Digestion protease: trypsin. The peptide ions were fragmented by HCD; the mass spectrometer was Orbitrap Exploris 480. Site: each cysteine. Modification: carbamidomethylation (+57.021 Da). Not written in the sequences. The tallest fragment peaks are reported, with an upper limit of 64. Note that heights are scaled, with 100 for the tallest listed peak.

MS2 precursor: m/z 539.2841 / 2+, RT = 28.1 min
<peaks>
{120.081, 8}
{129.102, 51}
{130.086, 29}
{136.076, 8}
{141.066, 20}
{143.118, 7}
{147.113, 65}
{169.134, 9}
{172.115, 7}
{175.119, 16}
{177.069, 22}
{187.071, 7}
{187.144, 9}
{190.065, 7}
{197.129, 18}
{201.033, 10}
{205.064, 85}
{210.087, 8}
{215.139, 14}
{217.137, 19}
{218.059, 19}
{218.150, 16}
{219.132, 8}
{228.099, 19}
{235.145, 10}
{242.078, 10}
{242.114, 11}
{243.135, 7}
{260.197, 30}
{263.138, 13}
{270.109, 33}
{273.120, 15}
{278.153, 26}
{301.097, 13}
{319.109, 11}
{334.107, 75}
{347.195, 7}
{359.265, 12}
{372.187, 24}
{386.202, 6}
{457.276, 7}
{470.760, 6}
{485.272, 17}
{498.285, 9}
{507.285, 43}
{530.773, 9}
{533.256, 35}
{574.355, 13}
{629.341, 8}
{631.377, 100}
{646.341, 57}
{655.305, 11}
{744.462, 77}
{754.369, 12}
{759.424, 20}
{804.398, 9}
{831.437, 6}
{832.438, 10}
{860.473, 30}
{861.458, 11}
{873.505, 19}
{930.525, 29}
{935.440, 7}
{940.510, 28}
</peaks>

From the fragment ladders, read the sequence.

Precursor m/z 539.2841 at 2+ works out to 1076.554 Da neutral mass.

y ions read from the C-terminal end; the starting point is water plus a proton (19.018):
y1 147.113: +128.095 = K
y2 260.197: +113.084 = L/I
y3 359.265: +99.068 = V
y5 574.355: +215.090 = perhaps N + T, or Q + S (order unknown)
y6 631.377: +57.022 = G
y7 744.462: +113.085 = L/I
y8 873.505: +129.043 = E
y9 930.525: +57.020 = G
End of the y ladder to MH+: 147.04 = M(+15.99)

Reading from the N-terminal end, the b series starts at a proton (1.007):
b2 205.064: +204.057 = perhaps G + M(+15.99) (order unknown)
b3 334.107: +129.043 = E

That gives M(ox)GELG<gap 215.090>VLK; these steps do not settle the rest. L stands for leucine or isoleucine, which have the same mass.

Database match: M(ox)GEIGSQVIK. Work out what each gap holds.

SQ weighs 215.091, for the gap of 215.090.
Whole peptide: calculated 1076.554 Da, measured 1076.554.

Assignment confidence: high
Peak labels:
147.113 y1+
260.197 y2+
359.265 y3+
574.355 y5+
631.377 y6+
744.462 y7+
873.505 y8+
930.525 y9+
205.064 b2+
334.107 b3+
129.102 y1-H2O+
130.086 y1-NH3+
141.066 b2-CH4SO+
270.109 b3-CH4SO+
655.305 b7-CH4SO+
754.369 b8-CH4SO+
177.069 a2+
507.285 parent-CH4SO++
530.773 parent-NH3++
187.071 int(GE)
215.139 int(EI-CO)
243.135 int(EI)
273.120 int(GSQ)
372.187 int(GSQV)
386.202 int(IGSQ)